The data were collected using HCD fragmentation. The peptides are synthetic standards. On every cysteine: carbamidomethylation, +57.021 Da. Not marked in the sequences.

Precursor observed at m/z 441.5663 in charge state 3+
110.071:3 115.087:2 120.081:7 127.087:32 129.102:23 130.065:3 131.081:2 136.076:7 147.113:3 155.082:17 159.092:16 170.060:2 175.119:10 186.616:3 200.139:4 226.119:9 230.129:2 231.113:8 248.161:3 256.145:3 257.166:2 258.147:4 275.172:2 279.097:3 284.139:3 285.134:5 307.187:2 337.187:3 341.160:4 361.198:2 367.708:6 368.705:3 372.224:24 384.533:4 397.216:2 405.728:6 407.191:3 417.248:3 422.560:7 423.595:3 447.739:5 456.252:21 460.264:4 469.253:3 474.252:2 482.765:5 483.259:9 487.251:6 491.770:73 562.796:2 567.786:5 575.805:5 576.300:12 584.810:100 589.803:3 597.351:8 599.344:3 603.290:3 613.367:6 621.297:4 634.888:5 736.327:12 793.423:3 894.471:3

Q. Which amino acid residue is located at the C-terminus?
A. The residue is arginine (R).

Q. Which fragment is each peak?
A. 110.071: imm(H), 127.087: a2, 155.082: b2, 159.092: imm(W), 175.119: y1, 256.145: internal-PW-CO, 284.139: internal-PW, 341.160: b3, 361.198: y2, 368.705: y5-NH3++, 397.216: y6-NH3++, 405.728: y6++, 422.560: y10+++, 447.739: y7-NH3++, 456.252: y7++, 460.264: y3, 482.765: y8-H2O++, 483.259: y8-NH3++, 491.770: y8++, 575.805: y9-H2O++, 576.300: y9-NH3++, 584.810: y9++, 599.344: y4-NH3, 793.423: y6-NH3, 894.471: y7-NH3

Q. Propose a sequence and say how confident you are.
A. GPWATGHRVWR (near certain, 99%)